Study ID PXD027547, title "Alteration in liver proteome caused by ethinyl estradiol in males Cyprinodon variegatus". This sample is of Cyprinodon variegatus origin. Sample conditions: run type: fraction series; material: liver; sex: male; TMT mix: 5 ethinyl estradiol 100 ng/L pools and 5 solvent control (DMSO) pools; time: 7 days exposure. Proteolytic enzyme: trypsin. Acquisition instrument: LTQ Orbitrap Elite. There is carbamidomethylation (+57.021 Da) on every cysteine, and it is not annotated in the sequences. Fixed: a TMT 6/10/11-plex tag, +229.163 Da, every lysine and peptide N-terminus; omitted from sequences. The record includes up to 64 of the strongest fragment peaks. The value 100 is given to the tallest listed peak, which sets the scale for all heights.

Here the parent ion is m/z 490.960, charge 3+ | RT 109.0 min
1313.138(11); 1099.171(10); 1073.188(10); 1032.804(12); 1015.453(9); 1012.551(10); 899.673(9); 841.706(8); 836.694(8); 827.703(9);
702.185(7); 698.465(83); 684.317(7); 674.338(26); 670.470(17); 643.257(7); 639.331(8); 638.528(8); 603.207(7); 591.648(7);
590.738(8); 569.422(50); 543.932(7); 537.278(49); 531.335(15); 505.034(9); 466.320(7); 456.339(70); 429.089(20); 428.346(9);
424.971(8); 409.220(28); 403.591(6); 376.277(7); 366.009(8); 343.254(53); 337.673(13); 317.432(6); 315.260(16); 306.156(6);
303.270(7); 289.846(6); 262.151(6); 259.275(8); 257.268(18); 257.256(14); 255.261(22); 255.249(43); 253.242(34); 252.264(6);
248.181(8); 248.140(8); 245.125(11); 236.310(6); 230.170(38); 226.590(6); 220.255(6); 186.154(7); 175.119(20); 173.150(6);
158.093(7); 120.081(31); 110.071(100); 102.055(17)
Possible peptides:
1. LLLEVHQFSR [secure]
Formula: C65[13C]4H112N17[15N]O17
Calculated monoisotopic mass: 1469.8557 Da
Explained intensity: 58%
Cleavages seen: 9 of 9
From protein: Spectrin beta, non-erythrocytic 1 (A0A3Q2FLU7)
Order taken from the database: none
Marked peaks:
102.055  Imm-E
110.071  Imm-H
120.081  Imm-F
158.093  y1-NH3
175.119  y1
230.170  tag ion
245.125  y2-NH3
262.151  y2
315.260  a1
337.673  y5++
343.254  b1
409.220  y3
428.346  a2
456.339  b2
537.278  y4
569.422  b3
670.470  a4
674.338  y5
698.465  b4